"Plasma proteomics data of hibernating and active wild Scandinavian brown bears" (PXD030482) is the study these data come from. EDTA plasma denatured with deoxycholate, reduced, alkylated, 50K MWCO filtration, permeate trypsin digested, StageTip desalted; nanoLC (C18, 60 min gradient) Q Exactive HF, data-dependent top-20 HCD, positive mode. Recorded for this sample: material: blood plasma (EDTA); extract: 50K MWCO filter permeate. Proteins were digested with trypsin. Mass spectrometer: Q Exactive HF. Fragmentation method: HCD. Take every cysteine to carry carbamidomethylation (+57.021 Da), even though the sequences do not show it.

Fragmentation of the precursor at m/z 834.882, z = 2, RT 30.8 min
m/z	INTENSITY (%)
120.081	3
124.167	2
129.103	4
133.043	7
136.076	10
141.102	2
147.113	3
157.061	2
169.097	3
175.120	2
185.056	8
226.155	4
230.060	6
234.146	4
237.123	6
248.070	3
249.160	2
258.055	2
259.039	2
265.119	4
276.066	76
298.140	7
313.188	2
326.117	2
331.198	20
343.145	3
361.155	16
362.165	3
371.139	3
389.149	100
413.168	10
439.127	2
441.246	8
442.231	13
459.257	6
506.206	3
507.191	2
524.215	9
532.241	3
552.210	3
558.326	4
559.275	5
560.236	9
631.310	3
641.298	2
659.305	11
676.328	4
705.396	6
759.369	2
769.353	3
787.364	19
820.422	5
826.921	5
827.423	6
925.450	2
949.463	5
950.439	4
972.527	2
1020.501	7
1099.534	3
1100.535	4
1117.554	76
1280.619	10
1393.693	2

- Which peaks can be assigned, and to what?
  b3 389.149
b2 276.066
y10 1117.554
y3 331.198
a3 361.155
y4-NH3 442.231
int PAEDFV 659.305
int PAED 413.168
y11 1280.619
imm(Y) 136.076
int PAEDF 560.236
a4 524.215
y4-H2O 441.246
int PAE 298.140
a1 133.043
y9 1020.501
y6 705.396
y4 459.257
y8 949.463
y10 2+ 559.275
y7 820.422
y5 558.326
y10-NH3 1100.535
y1-H2O 129.103
y2 234.146
b3-H2O 371.139
a2 248.070
b4 552.210
int PA 169.097
imm(F) 120.081
y10-H2O 1099.534
y1 147.113
b2-H2O 258.055
y12 1393.693
int PA-CO 141.102
y3-H2O 313.188

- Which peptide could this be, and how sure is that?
  1. CDLYPAEDFVQPSK, probability 99%

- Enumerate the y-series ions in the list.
  y1, y2, y3, y4, y5, y6, y7, y8, y9, y10, y11 and y12.

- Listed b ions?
  b2, b3 and b4.